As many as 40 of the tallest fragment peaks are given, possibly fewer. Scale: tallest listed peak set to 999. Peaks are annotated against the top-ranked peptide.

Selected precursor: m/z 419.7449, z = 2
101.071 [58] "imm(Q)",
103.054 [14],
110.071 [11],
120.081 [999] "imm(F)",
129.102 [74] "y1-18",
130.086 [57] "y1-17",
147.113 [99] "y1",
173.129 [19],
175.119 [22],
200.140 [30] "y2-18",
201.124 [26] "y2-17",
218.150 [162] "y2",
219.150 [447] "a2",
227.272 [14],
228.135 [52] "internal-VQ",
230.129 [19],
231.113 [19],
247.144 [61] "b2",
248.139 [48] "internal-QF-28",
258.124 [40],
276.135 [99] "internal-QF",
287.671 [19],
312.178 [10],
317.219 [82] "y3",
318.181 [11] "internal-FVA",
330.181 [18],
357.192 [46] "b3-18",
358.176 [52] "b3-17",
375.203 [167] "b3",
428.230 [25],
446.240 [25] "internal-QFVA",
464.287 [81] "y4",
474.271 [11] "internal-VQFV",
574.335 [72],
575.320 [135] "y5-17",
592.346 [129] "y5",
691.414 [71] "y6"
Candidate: FVQFVAK [almost certain, 99%]
Mass error: +0.4 ppm | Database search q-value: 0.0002 | Observed mass: 837.475 Da | Peptide ends: one end was not made by the enzyme

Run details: The peptides come from proteins digested with trypsin. Fragmentation technique: HCD.